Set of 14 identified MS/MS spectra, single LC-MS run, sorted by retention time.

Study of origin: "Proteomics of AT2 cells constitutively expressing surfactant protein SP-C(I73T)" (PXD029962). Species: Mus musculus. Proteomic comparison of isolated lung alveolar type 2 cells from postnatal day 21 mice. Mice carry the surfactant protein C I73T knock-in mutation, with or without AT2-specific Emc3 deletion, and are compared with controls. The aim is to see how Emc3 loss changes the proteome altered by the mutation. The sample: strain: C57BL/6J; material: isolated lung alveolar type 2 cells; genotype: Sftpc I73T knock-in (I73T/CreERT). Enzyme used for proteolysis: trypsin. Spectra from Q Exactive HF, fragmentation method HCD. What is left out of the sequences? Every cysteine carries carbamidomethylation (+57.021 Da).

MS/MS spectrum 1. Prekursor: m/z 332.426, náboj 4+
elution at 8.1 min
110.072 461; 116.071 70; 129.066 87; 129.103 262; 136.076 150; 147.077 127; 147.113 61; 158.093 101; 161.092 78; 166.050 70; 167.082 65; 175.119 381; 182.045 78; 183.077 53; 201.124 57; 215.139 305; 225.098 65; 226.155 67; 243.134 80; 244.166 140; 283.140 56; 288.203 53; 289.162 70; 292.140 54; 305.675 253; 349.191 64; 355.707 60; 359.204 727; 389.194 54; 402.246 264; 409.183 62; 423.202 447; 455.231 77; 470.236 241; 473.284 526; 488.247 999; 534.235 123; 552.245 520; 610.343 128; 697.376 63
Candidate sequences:
* SSPPGHYTQKPK: 90%
Chemical formula: C59H91N17O18
Calculated monoisotopic mass: 1325.6728 Da
Peak assignments: immonium H 110.072; y1-H2O+ 129.103; immonium Y 136.076; a2+ 147.077; y1+ 147.113; y5+++ 201.124; y2-H2O+ 226.155; y2+ 244.166
Likely interfering peptide: AQTSHANLR, charge 3, m/z 333.18; its peaks: y1+ 175.119; y2+ 288.203; y3+ 402.246; y4+ 473.284; y5+ 610.343; y6+ 697.376

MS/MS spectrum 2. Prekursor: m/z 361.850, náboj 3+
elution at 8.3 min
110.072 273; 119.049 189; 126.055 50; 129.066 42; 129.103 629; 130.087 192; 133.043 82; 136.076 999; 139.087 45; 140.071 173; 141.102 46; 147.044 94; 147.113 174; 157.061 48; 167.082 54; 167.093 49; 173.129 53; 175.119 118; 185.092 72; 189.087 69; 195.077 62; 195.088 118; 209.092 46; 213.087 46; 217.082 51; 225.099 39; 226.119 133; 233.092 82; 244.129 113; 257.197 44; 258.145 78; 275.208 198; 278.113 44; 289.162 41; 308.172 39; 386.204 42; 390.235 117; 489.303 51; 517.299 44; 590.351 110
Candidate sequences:
* YNSETVDKK: 99%
Chemical formula: C46H74N12O18
Calculated monoisotopic mass: 1082.5244 Da
Peak assignments: y1-H2O+ 129.103; y1-NH3+ 130.087; immonium Y 136.076; y1+ 147.113; y2-H2O+ 257.197; y2+ 275.208; b2+ 278.113; y3+ 390.235; y4+ 489.303; y5+ 590.351

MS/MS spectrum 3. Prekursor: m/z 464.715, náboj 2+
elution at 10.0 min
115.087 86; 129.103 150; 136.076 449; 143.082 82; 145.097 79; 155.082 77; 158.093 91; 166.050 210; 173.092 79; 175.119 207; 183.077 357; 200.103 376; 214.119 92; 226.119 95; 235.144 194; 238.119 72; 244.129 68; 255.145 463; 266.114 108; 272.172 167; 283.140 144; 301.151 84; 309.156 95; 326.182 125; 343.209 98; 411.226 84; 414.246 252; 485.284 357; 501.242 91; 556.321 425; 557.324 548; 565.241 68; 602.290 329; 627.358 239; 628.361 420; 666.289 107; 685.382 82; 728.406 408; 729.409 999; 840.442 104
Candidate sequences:
* VYTGEM[+15.9949]GR: 90%
Chemical formula: C38H61N11O14S
Calculated monoisotopic mass: 927.4120 Da
Peak assignments: immonium Y 136.076; y1-NH3+ 158.093; y1+ 175.119; a2+ 235.144; y5-CH4SO+ 501.242; y5+ 565.241; y6-CH4SO+ 602.290; y6+ 666.289

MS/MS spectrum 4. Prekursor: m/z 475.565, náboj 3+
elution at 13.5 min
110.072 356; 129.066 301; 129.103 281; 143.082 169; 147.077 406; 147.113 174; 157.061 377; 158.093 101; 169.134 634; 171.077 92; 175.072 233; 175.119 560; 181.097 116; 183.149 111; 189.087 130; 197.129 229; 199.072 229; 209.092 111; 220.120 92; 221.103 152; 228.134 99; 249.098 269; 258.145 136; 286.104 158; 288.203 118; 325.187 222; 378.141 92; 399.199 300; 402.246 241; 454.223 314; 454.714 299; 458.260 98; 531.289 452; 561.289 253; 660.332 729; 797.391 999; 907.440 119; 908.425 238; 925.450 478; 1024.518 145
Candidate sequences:
* SSEPVQHEENIR: 99%
Chemical formula: C58H93N19O23
Calculated monoisotopic mass: 1423.6692 Da
Peak assignments: immonium H 110.072; a2+ 147.077; b2-H2O+ 157.061; y1-NH3+ 158.093; int(PV-CO) 169.134; b2+ 175.072; y1+ 175.119; int(PV) 197.129; int(VQ) 228.134; b3-H2O+ 286.104; y2+ 288.203; int(PVQ) 325.187; y6++ 399.199; y3+ 402.246; y7-H2O++ 454.223; y7-NH3++ 454.714; y4+ 531.289; y9++ 561.289; y5+ 660.332; y6+ 797.391; y7-H2O+ 907.440; y7-NH3+ 908.425; y7+ 925.450; y8+ 1024.518

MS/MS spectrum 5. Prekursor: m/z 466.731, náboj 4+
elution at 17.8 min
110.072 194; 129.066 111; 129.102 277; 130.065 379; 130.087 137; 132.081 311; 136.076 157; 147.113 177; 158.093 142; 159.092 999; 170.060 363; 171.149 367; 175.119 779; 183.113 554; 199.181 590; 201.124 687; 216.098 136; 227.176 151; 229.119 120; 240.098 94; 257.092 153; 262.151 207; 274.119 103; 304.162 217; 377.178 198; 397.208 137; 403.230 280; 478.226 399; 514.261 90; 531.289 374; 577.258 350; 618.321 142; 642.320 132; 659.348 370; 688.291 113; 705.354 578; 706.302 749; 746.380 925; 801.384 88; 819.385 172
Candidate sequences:
* SQLHHQLEEGQVTSDR: 90%
Chemical formula: C76H122N26O29
Calculated monoisotopic mass: 1862.8871 Da
Peak assignments: immonium H 110.072; y1-NH3+ 158.093; y1+ 175.119; b2+ 216.098; y3+ 377.178; y4+ 478.226; y6+ 705.354

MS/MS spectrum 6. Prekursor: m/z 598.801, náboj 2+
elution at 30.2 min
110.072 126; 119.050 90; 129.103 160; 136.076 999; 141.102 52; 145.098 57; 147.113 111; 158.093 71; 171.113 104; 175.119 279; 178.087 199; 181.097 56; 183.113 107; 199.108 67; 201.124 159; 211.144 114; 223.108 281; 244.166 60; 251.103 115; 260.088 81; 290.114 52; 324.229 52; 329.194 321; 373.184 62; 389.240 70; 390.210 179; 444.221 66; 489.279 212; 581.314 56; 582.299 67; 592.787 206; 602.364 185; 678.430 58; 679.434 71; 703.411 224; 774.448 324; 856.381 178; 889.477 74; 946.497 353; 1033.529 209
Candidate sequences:
* YSGDATLVSQR: 99%
Chemical formula: C50H81N15O19
Calculated monoisotopic mass: 1195.5833 Da
Peak assignments: immonium Y 136.076; y1-NH3+ 158.093; y1+ 175.119; a2+ 223.108; b2+ 251.103; int(SGD) 260.088; b3-H2O+ 290.114; y3-NH3+ 373.184; y3+ 390.210; y4+ 489.279; y5+ 602.364; y6+ 703.411; y7+ 774.448; y8+ 889.477; y9+ 946.497; y10+ 1033.529

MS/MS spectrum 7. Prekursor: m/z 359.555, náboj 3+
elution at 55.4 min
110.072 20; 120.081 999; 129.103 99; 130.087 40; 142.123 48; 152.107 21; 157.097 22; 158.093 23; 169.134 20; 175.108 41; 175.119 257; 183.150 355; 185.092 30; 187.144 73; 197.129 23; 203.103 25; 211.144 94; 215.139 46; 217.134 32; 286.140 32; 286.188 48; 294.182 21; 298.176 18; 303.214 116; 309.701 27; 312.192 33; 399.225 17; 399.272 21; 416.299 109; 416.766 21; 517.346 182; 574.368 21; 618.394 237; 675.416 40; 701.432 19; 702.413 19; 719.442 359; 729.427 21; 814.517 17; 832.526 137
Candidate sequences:
* FPLTTTLKR: 99%
Chemical formula: C50H85N13O13
Calculated monoisotopic mass: 1075.6390 Da
Peak assignments: immonium F 120.081; y1-NH3+ 158.093; int(TT-CO) 175.108; y1+ 175.119; int(PL-CO) 183.150; int(TT-H2O) 185.092; int(LT-CO) 187.144; int(LT-H2O) 197.129; int(TT) 203.103; int(PL) 211.144; int(LT) 215.139; a2+ 217.134; y2-NH3+ 286.188; int(PLT-H2O) 294.182; y2+ 303.214; y5++ 309.701; int(PLT) 312.192; y3-NH3+ 399.272; y3+ 416.299; y7++ 416.766; y4+ 517.346; y5+ 618.394; y6-H2O+ 701.432; y6-NH3+ 702.413; y6+ 719.442; y7-H2O+ 814.517; y7+ 832.526

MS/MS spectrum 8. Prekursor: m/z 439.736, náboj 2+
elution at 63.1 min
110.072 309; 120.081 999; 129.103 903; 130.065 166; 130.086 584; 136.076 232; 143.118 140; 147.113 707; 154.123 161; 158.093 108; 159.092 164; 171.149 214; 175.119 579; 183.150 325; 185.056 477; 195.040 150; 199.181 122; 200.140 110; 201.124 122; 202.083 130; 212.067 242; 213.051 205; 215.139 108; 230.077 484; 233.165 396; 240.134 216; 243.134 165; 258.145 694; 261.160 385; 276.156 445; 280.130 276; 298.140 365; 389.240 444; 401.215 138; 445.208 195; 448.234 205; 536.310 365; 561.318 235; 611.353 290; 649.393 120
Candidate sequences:
* DNLFLEK: 99%
Chemical formula: C40H63N9O13
Calculated monoisotopic mass: 877.4545 Da
Peak assignments: immonium F 120.081; y1-H2O+ 129.103; y1-NH3+ 130.086; y1+ 147.113; a2+ 202.083; b2-H2O+ 212.067; b2-NH3+ 213.051; int(LE-CO) 215.139; b2+ 230.077; int(LF-CO) 233.165; int(LE) 243.134; y2-H2O+ 258.145; int(LF) 261.160; y2+ 276.156; y3+ 389.240; y4+ 536.310; y5+ 649.393

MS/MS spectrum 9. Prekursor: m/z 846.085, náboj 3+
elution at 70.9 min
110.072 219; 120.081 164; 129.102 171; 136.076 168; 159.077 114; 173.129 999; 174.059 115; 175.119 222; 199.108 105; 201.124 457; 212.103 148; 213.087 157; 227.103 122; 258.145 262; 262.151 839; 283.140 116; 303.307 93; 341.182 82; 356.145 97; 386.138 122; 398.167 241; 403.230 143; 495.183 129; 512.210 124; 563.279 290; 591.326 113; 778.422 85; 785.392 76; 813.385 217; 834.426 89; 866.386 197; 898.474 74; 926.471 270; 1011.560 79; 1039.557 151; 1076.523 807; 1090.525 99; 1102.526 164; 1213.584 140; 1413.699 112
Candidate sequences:
* TVGTPGQDNPGVSLHPLSTDSVDSR: 90%
Chemical formula: C105H170N32O41
Calculated monoisotopic mass: 2535.2201 Da
Peak assignments: immonium H 110.072; int(GT) 159.077; a2+ 173.129; y1+ 175.119; int(TP) 199.108; b2+ 201.124; int(NP) 212.103; b3+ 258.145; y2+ 262.151; int(PGQ) 283.140; b4-H2O+ 341.182; int(PGQD) 398.167; int(PGQDN) 512.210; y5+ 563.279; int(PGVSLH) 591.326; y15++ 785.392; y8+ 866.386; y10+ 1076.523; y11+ 1213.584; y13+ 1413.699

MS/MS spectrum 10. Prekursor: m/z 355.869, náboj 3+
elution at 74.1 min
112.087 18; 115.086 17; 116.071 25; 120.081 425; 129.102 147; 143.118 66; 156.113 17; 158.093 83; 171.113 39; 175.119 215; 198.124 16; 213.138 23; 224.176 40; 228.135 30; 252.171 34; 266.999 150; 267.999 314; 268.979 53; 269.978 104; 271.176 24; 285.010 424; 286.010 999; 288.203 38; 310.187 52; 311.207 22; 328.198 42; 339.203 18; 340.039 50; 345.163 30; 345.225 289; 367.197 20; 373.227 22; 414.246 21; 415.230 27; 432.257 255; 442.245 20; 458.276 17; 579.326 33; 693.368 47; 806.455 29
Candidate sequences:
* MKLNFSGLR: 99%
Chemical formula: C47H80N14O12S
Calculated monoisotopic mass: 1064.5801 Da
Peak assignments: immonium R-NH3 112.087; immonium F 120.081; y1-NH3+ 158.093; y1+ 175.119; y2-NH3+ 271.176; y2+ 288.203; y3-NH3+ 328.198; y3+ 345.225; b3+ 373.227; y4-H2O+ 414.246; y4-NH3+ 415.230; y4+ 432.257; y5+ 579.326; y6+ 693.368; y7+ 806.455

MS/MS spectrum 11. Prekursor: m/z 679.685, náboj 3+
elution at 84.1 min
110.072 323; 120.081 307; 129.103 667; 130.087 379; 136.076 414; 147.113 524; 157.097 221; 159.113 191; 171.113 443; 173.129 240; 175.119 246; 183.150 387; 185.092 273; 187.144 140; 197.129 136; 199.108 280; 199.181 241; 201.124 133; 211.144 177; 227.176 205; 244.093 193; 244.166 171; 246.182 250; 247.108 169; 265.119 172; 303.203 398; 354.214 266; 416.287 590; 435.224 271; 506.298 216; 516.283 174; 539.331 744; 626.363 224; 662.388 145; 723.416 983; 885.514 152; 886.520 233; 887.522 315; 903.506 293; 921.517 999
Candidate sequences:
* LLEENEAMSVPTPSPAPVR: 90%
Chemical formula: C88H145N23O30S
Calculated monoisotopic mass: 2036.0248 Da
Peak assignments: y1+ 175.119; a2+ 199.181; b2+ 227.176; y3-NH3+ 354.214; y5+ 539.331; y6+ 626.363; y7+ 723.416; y9-H2O+ 903.506; y9+ 921.517

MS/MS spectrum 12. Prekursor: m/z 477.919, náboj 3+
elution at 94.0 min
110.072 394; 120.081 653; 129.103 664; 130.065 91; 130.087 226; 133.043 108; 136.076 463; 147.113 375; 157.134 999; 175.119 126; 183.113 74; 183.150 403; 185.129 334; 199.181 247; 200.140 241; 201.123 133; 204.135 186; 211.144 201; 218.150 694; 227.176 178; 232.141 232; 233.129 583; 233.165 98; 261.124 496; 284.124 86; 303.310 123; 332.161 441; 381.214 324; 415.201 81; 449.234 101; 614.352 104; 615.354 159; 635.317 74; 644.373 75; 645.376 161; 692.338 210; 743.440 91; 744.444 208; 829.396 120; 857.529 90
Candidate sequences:
* ALALSFHGWSGTGK: 99%
Chemical formula: C66H98N18O18
Calculated monoisotopic mass: 1430.7306 Da
Peak assignments: immonium H 110.072; immonium F 120.081; y1-H2O+ 129.103; y1-NH3+ 130.087; y1+ 147.113; a2+ 157.134; b2+ 185.129; y2+ 204.135; y8++ 415.201; y5+ 449.234; y6+ 635.317; y7+ 692.338; y8+ 829.396

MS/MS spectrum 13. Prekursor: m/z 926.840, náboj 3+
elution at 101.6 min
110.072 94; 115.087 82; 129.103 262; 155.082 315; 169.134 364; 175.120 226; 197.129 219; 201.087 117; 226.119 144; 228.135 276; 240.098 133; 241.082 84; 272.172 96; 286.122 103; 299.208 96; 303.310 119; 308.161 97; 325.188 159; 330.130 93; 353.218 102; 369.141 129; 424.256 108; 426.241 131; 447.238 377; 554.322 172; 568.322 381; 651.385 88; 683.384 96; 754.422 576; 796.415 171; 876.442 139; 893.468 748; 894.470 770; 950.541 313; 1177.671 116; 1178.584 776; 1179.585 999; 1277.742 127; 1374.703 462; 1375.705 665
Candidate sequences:
* KAVQGGAAAPVVGAVQPVPGMPPMPQAPR: 90%
Chemical formula: C123H204N36O33S2
Calculated monoisotopic mass: 2777.4833 Da
Peak assignments: int(PG) 155.082; int(PV-CO) 169.134; y1+ 175.120; int(PV) 197.129; int(QP) 226.119; int(VQ) 228.135; y2+ 272.172; int(PGM) 286.122; b3+ 299.208; int(VQP) 325.188; int(PVVG) 353.218; int(VQPV) 424.256; b10++ 426.241; y8++ 447.238; y5+ 568.322; b8+ 683.384; b9+ 754.422; y7+ 796.415; y8-NH3+ 876.442; y8+ 893.468; y8+ isotope 894.470; b11+ 950.541; b14+ 1177.671; y11+ 1178.584; y11+ isotope 1179.585; y13+ 1374.703; y13+ isotope 1375.705

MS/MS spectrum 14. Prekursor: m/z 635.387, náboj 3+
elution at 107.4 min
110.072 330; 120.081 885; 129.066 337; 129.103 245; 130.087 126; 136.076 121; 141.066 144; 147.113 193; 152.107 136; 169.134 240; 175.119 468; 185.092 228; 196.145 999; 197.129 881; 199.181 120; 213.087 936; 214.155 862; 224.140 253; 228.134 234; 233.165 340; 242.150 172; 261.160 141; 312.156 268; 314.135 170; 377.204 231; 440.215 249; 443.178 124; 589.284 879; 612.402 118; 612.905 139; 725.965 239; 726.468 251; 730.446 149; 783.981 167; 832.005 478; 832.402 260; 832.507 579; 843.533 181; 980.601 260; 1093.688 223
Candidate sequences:
* QLPDVQLLAQQLLLRR: 90%
Chemical formula: C85H150N26O23
Calculated monoisotopic mass: 1903.1367 Da
Peak assignments: y1+ 175.119; a2+ 214.155; b2-H2O+ 224.140; b2+ 242.150; int(PDV) 312.156; int(PDVQ) 440.215; y10++ 612.402; y10++ isotope 612.905; y12++ 725.965; y12++ isotope 726.468; y14++ 832.005; y14++ isotope 832.507; y8-NH3+ 980.601; y9-NH3+ 1093.688